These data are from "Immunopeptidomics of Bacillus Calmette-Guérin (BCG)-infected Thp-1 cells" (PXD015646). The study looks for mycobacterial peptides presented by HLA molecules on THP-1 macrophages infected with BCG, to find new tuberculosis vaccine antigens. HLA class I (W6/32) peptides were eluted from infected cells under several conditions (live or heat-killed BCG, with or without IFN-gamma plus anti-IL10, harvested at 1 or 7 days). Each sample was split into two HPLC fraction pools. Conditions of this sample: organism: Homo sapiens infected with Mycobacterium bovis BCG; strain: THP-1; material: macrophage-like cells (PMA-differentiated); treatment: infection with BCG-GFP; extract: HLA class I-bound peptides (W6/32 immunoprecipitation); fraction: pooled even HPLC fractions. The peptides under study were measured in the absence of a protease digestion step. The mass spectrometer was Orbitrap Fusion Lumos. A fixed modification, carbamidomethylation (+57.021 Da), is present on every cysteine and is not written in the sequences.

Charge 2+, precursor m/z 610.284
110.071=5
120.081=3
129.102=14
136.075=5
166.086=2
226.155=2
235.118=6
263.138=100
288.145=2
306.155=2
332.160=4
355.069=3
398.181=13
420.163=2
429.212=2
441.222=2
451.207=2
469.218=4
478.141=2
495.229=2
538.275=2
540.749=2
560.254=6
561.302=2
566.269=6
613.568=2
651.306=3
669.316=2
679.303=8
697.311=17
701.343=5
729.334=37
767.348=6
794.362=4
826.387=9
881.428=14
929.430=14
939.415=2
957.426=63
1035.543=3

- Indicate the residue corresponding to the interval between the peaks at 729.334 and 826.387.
  Difference 97.053, in line with proline (P) (residue mass 97.053).

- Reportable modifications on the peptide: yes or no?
  None to report.

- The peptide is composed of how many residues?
  10 residues.

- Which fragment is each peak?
  166.09	y1
263.14	y2
398.18	b3
495.23	b4
566.27	b5
729.33	b6
826.39	b7
957.43	b8
939.42	b8-H2O
538.28	a5
701.34	a6
929.43	a8
235.12	internal-PH
306.16	internal-HPA
332.16	internal-PAY
429.21	internal-PAYP
469.22	internal-HPAY
560.25	internal-PAYPM
110.07	immonium H
120.08	immonium F
136.08	immonium Y

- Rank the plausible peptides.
  YPHPAYPMPF
Confidence in the match: confident

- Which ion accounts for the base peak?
  The peak at m/z 263.138 belongs to y2, i.e. the last 2 residues (PF), charge 1+.

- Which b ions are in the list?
  b3, b4, b5, b6, b7 and b8.